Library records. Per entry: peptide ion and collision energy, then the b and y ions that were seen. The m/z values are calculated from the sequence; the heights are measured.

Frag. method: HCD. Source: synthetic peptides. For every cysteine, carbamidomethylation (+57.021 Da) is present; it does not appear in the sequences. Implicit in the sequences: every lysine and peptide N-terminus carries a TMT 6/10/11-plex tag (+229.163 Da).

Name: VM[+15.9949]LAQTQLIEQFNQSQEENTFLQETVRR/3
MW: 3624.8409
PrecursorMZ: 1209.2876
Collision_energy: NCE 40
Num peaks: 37
175.119 999 y(1)
329.239 969 b(1)
430.288 60 y(3)
451.264 60 y(7)++
476.274 340 b(2)
524.799 100 y(8)++
531.336 210 y(4)
575.322 80 y(9)++
589.358 270 b(3)
632.344 250 y(10)++
660.395 470 b(4)
696.865 140 y(11)++
761.386 60 y(12)++
788.437 460 y(6)
868.932 100 y(14)++
889.501 180 b(6)
901.521 70 y(7)
932.961 60 y(15)++
989.982 50 y(16)++
1017.560 330 b(7)
1048.590 70 y(8)
1063.517 90 y(17)++
1127.546 130 y(18)++
1130.644 260 b(8)
1149.637 40 y(9)
1192.067 40 y(19)++
1243.728 90 b(9)
1248.609 80 y(20)++
1263.680 70 y(10)
1305.151 50 y(21)++
1369.181 30 y(22)++
1372.771 50 b(10)
1392.723 50 y(11)
1483.734 50 y(24)++
1519.252 60 y(25)++
1521.766 30 y(12)
1575.794 50 y(26)++

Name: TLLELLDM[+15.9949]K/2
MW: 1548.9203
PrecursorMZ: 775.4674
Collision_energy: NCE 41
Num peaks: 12
331.218 999 b(1)
376.276 385 y(1)
444.302 915 b(2)
523.311 108 y(2)
557.386 541 b(3)
638.338 24 y(3)
686.429 903 b(4)
751.422 12 y(4)
799.513 385 b(5)
864.506 12 y(5)
912.597 132 b(6)
1027.624 265 b(7)

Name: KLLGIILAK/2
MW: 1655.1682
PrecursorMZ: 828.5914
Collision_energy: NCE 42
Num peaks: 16
376.276 999 y(1)
447.313 260 y(2)
492.355 110 b(5)++
548.897 140 b(6)++
560.397 310 y(3)
587.428 649 b(1)
673.481 180 y(4)
700.512 300 b(2)
813.596 250 b(3)
843.586 160 y(6)
870.618 280 b(4)
956.671 220 y(7)
983.702 300 b(5)
1096.786 270 b(6)
1209.870 180 b(7)
1280.907 90 b(8)

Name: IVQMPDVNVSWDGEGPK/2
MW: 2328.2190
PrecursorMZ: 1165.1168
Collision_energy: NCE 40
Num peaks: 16
343.254 939 b(1)
376.276 190 y(1)
442.323 709 b(2)
473.328 330 y(2)
530.350 519 y(3)
570.381 999 b(3)
659.393 50 y(4)
701.422 240 b(4)
716.414 410 y(5)
831.441 90 y(6)
913.501 130 b(6)
1012.570 20 b(7)
1017.520 40 y(7)
1104.552 70 y(8)
1126.613 40 b(8)
1203.621 20 y(9)

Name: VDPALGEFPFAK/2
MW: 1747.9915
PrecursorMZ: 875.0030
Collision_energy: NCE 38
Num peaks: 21
329.239 200 b(1)
376.276 200 y(1)
444.266 999 b(2)
447.313 160 y(2)
541.318 30 b(3)
594.381 30 y(3)
612.355 130 b(4)
691.434 460 y(4)
725.440 80 b(5)
782.461 50 b(6)
838.502 140 y(5)
911.504 140 b(7)
967.545 20 y(6)
1024.567 100 y(7)
1058.572 80 b(8)
1137.651 40 y(8)
1208.688 10 y(9)
1302.693 20 b(10)
1305.740 170 y(10)
1373.730 10 b(11)
1420.767 20 y(11)

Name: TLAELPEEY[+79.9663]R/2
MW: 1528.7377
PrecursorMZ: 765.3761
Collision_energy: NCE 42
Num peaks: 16
175.119 519 y(1)
331.218 639 b(1)
418.149 649 y(2)
444.302 420 b(2)
515.339 460 b(3)
547.191 200 y(3)
644.382 999 b(4)
757.466 370 b(5)
773.287 370 y(5)
854.518 20 b(6)
886.371 210 y(6)
983.561 50 b(7)
1015.413 30 y(7)
1086.450 100 y(8)
1112.604 20 b(8)
1199.534 80 y(9)

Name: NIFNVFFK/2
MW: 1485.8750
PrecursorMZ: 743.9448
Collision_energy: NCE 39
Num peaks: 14
344.213 999 b(1)
376.276 509 y(1)
457.297 599 b(2)
523.344 440 y(2)
604.366 340 b(3)
670.413 589 y(3)
718.409 599 b(4)
769.481 190 y(4)
817.477 440 b(5)
883.524 260 y(5)
964.545 260 b(6)
1030.592 300 y(6)
1111.614 70 b(7)
1143.676 90 y(7)

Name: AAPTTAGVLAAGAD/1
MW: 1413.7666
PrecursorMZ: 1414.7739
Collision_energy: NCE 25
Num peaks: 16
301.207 110 b(1)
372.244 430 b(2)
517.262 20 y(6)
570.345 140 b(4)
671.393 210 b(5)
742.430 450 b(6)
744.389 20 y(9)
799.451 190 b(7)
898.520 979 b(8)
1011.604 959 b(9)
1043.537 330 y(12)
1082.641 969 b(10)
1114.574 180 y(13)
1153.678 999 b(11)
1210.699 300 b(12)
1281.736 549 b(13)

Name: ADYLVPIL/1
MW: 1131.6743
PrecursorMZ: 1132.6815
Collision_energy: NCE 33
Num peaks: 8
301.207 50 b(1)
342.239 40 y(3)
416.234 320 b(2)
579.298 460 b(3)
692.382 999 b(4)
791.450 589 b(5)
888.503 20 b(6)
1001.587 20 b(7)